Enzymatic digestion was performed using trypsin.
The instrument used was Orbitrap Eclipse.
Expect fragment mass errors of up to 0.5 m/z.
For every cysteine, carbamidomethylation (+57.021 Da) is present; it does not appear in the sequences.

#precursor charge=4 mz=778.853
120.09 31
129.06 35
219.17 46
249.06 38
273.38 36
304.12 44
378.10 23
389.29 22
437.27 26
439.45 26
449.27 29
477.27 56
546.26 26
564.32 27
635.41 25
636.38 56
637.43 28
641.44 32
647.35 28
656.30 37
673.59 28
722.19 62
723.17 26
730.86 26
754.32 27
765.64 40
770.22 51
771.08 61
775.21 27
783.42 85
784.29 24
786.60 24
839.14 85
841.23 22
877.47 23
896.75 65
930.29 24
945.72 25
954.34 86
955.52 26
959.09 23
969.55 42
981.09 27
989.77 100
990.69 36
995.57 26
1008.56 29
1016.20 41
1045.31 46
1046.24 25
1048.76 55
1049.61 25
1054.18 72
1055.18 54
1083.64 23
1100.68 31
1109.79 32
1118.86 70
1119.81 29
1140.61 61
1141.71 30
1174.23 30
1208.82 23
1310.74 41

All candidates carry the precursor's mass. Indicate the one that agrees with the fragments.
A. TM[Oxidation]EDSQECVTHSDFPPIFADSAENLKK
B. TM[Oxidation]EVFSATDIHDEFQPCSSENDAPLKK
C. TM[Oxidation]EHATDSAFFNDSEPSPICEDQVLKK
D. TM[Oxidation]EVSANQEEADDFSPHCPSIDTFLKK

D, peptide TM[Oxidation]EVSANQEEADDFSPHCPSIDTFLKK. Matched b and y ions by option: 9 for A, 7 for B, 9 for C and 20 for D.

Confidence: very strong
Marked peaks: imm(F) (120.09), y1-H2O (129.06), b2 (249.06), b3 (378.10), b8²⁺ (439.45), a4 (449.27), b4 (477.27), b5-H2O (546.26), b5 (564.32), b6 (635.41), y5 (636.38), y5 13C (637.43), y11²⁺ (673.59), y12²⁺ (722.19), y13²⁺ (765.64), b14-H2O²⁺ (783.42), y14²⁺ (839.14), b8 (877.47), y15²⁺ (896.75), y16²⁺ (954.34), y17²⁺ or b26³⁺ (989.77), y9 (1048.76), y9 13C (1049.61), y18²⁺ (1054.18), y19²⁺ (1118.86), y10 (1208.82)